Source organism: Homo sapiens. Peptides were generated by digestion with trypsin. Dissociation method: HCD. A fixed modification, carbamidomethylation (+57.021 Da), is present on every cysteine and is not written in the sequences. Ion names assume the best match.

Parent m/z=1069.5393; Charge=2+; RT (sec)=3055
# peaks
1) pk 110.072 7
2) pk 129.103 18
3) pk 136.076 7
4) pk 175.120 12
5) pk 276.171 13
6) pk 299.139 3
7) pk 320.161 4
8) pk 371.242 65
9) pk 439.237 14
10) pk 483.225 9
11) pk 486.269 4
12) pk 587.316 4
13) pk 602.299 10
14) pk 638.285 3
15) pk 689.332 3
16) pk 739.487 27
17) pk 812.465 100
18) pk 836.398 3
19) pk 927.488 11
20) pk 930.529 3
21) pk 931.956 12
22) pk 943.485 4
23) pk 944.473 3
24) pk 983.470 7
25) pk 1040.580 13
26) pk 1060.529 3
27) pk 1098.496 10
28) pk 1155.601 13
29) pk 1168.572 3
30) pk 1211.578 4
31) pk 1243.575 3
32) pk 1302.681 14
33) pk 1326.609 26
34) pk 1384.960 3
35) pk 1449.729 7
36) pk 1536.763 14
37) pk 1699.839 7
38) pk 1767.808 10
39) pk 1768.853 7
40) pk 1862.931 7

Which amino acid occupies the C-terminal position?
Residue: arginine (R).

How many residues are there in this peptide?
17 amino acid residues.

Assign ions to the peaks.
175.120 y1
371.242 y3
486.269 y4
587.316 y5
812.465 y7
927.488 y8
1040.580 y9
1155.601 y10
1302.681 y11
1449.729 y12
1536.763 y13
1699.839 y14
931.956 y15++
276.171 b2
439.237 b3
602.299 b4
689.332 b5
836.398 b6
983.470 b7
1098.496 b8
1211.578 b9
1326.609 b10
1767.808 b14
1060.529 parent-H2O++
136.076 imm Y

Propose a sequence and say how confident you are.
FKYYSFFDLDPKTDPVR (prob. 99%)